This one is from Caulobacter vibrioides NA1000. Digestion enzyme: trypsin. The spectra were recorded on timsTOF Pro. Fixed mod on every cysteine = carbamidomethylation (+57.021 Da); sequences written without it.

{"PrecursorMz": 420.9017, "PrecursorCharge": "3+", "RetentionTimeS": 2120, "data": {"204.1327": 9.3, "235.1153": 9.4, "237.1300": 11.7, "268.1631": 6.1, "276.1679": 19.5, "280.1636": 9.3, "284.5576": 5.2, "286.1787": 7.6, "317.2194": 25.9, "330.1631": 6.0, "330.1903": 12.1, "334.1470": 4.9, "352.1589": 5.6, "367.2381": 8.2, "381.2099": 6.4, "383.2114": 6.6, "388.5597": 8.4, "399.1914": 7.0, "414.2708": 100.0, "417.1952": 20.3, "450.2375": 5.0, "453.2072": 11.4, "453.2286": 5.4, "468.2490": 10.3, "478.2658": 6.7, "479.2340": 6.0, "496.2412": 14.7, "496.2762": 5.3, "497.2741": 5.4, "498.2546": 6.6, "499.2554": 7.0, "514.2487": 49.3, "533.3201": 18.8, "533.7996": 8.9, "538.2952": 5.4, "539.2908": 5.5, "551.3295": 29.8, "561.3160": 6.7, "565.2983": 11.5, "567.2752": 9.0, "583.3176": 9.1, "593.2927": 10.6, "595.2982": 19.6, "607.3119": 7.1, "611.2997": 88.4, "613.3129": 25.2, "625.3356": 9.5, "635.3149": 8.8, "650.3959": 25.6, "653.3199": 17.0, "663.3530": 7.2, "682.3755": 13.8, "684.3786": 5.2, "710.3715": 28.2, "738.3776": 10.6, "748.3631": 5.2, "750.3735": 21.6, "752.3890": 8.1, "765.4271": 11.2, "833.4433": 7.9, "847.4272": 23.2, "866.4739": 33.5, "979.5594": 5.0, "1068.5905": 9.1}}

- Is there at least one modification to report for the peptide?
  Negative.

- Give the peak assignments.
  - 204.1327: y2
- 317.2194: y3
- 414.2708: y4
- 551.3295: y5
- 276.1679: y5²⁺
- 650.3959: y6
- 765.4271: y7
- 383.2114: y7²⁺
- 866.4739: y8
- 979.5594: y9
- 533.7996: y10²⁺
- 496.2762: b5
- 611.2997: b6
- 710.3715: b7
- 847.4272: b8
- 478.2658: b5-H2O
- 593.2927: b6-H2O
- 682.3755: a7
- 268.1631: int(PLG)
- 330.1631: int(LTD)
- 352.1589: int(DVH)
- 417.1952: int(SLTD)
- 453.2072: int(TDVH)
- 514.2487: int(PSLTD)

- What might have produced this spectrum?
  #1 PPSLTDVHPLGK	confident, 99%

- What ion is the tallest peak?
  The ion at m/z 414.2708 is y4, corresponding to the last 4 residues (PLGK), charge 1+.

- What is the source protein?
  glutathione transferase (CCNA_03185, A0A0H3CBN5), residues 41 to 52.